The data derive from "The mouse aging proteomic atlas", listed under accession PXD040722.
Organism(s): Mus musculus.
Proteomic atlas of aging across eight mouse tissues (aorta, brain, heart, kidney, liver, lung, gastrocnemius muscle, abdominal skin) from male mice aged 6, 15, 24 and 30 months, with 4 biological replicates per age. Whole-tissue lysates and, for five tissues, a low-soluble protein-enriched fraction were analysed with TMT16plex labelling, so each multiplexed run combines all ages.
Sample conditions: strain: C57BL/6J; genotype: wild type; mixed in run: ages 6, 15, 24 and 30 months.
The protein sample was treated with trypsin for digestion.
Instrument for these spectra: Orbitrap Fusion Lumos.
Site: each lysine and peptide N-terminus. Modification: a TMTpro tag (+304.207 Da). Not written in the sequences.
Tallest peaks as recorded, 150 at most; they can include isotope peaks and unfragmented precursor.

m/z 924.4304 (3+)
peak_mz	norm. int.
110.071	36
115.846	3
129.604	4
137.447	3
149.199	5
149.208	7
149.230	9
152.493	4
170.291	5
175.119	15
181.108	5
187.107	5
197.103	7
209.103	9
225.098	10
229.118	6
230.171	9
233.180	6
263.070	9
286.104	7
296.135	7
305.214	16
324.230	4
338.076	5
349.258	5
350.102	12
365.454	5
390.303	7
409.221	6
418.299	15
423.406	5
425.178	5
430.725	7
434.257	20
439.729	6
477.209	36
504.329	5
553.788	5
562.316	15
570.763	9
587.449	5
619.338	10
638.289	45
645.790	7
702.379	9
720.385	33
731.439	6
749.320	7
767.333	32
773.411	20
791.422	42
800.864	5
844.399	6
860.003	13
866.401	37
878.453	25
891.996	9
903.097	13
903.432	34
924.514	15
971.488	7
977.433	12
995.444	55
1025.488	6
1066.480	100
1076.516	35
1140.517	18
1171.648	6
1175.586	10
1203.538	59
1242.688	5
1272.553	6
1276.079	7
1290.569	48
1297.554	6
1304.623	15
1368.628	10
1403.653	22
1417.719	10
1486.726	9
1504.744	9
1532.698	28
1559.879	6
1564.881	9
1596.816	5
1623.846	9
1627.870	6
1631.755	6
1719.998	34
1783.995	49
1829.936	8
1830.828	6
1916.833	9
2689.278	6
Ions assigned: y1 +R at 175.119, y5 at 638.289, y6 +E at 767.333, y7 +V at 866.401, y8 +E at 995.444, y9 +A at 1066.480, y10 +H at 1203.538, y11 +S at 1290.569, y11^2 at 645.790, y12 +L at 1403.653, y13 +E at 1532.698, y14 +V at 1631.755, b1 +E at 434.257, b2 +Q at 562.316, b3 +G at 619.338, b4 +T at 720.385, b5 +A at 791.422, b6 +S at 878.453, b7 +M[Oxidation] at 1025.488, b8 +D at 1140.517, b10 +VE at 1368.628, y3-17 at 477.209, y6-18 at 749.320, y8-18 at 977.433, y11-18 at 1272.553, b4-18 at 702.379, b5-18 at 773.411, b8-64 at 1076.516, b9-64 at 1175.586, b10-64 at 1304.623, b11-64 at 1417.719, b12-64 at 1504.744, b13-18^2 at 844.399, p-64^3 at 903.097, internal-HA-28 at 181.108, internal-SH-28 at 197.103, internal-HA at 209.103, internal-SH at 225.098, internal-VE at 229.118, internal-M[Oxidation]D at 263.070, internal-SHA at 296.135, internal-SM[Oxidation]D at 350.102, internal-LSHA at 409.221, internal-SHAE at 425.178, imm(H) at 110.071, cleaved tag at 305.214, p-64^3 isotope at 903.432
What it could be:
- EQGTASM[Oxidation]DVELSHAEVEGSW[Dioxidation]TR (prob. 85%)
- anything else (prob. 15%)
Modifications: oxidation on M7 and dioxidation on W20
Chemical formula: C108[13C]7H180N30[15N]2O45S
Calculated mass: 2770.2677 Da
Precursor mass error: +0.6 ppm
Order not shown by the fragments: G18-T21